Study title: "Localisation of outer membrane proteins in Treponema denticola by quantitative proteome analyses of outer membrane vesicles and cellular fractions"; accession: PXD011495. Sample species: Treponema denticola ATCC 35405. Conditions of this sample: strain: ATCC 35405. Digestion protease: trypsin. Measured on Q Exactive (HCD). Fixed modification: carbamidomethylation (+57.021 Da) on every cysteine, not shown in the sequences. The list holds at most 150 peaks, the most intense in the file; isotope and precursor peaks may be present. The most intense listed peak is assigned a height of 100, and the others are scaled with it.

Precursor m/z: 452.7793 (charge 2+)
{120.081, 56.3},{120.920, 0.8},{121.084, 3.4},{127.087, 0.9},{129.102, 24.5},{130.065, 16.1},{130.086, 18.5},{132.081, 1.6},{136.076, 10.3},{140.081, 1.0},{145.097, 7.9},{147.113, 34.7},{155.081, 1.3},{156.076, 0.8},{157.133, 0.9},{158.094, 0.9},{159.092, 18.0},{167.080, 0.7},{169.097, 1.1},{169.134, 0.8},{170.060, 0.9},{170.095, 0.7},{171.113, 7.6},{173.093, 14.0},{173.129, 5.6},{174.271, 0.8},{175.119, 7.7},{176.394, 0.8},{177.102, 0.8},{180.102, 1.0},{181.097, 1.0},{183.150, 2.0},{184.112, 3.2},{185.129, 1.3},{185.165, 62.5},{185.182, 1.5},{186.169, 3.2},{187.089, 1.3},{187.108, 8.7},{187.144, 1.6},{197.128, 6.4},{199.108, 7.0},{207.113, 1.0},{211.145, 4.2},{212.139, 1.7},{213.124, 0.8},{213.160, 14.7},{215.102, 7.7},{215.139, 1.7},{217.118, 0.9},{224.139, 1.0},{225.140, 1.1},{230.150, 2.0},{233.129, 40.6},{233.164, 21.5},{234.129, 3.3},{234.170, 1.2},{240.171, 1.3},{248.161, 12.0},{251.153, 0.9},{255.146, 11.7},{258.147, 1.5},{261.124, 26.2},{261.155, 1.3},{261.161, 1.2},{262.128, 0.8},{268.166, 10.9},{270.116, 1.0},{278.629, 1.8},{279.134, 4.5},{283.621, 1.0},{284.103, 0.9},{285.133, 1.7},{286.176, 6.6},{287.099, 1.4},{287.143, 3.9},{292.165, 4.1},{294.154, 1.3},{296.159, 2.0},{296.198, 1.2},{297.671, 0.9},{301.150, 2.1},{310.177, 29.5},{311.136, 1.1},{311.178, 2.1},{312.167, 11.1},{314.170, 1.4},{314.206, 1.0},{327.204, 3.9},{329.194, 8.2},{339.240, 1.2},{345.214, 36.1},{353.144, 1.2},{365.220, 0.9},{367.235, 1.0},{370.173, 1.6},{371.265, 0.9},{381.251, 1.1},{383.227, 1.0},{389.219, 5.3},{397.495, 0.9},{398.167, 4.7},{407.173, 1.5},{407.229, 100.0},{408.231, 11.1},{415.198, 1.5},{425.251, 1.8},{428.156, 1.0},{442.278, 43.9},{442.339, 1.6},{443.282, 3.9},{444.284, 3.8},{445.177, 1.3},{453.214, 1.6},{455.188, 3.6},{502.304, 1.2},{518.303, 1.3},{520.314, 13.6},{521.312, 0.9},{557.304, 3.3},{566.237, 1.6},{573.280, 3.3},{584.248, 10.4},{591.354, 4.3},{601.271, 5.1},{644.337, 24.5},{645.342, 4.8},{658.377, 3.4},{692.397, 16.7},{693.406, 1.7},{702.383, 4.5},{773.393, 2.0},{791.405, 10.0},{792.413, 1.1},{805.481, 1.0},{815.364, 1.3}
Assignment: VLTALPYK (high, 99%)
Chemical formula: C44H73N9O11
Error: +1.2 ppm
Matched intensity: 40%
Bonds covered: 7 of 7
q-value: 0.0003
Protein: Phosphoribosylaminoimidazole-succinocarboxamide synthase (purC, Q73PW0)
Position in protein: 48-55
Neutral mass: 903.544 Da
Order taken from the database: none
Explained peaks:
129.102	y1-18
130.086	y1-17
136.076	Y immonium
147.113	y1
185.165	a2
186.169	a2 M+1
213.160	b2
268.166	int(LTA-18)
286.176	int(LTA)
292.165	y2-18
296.198	b3-18
310.177	y2
311.178	y2 M+1
314.206	b3
367.235	b4-18
383.227	int(TALP)
389.219	y3-18
407.229	y3
408.231	y3 M+1
502.304	y4-18
520.314	y4
591.354	y5
692.397	y6
693.406	y6 M+1
805.481	y7
Probably mixed in: KGDNWVDVVPTK/3 at m/z 453.24, with y2 248.161, b3 301.150, y3 345.214, y4 444.284, b5 601.271, y6 658.377, b7 815.364